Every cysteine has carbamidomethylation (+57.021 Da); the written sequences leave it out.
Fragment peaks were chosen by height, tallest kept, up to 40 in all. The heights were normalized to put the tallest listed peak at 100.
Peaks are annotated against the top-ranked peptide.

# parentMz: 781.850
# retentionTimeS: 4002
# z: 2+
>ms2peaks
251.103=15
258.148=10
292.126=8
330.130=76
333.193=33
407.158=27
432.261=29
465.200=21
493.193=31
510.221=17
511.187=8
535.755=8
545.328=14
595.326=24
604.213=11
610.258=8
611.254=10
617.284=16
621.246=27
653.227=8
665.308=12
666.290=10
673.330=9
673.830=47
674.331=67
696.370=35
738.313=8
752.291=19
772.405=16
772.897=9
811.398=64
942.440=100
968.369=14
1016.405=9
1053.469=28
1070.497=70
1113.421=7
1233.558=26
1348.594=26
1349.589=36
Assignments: y2 +WK = 333.193, y3 +V = 432.261, y4 +Y = 595.326, y5 +T = 696.370, y6 +D = 811.398, y7 +M = 942.440, y8 +Q = 1070.497, y8(2+) = 535.755, y9 +Y = 1233.558, y9(2+) = 617.284, y10 +D = 1348.594, b3 +DVD = 330.130, b4 +Y = 493.193, b5 +Q = 621.246, b6 +M = 752.291, b8 +DT = 968.369, y8-NH3 = 1053.469, y10-NH3(2+) = 666.290, b9-H2O = 1113.421, a4 = 465.200, internal DYQ = 407.158, internal MDTY = 511.187, y10 iso1 = 1349.589
Leading candidate: DVDYQMDTYVWK, probability 99%
Matched intensity: 73%
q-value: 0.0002
Neutral mass: 1561.685 Da

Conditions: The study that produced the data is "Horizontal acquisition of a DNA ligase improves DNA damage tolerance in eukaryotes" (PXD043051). Species sampled: Adineta vaga. The sample: material: whole animal soluble protein extract. The digest was prepared with trypsin. The mass spectrometer was timsTOF Pro.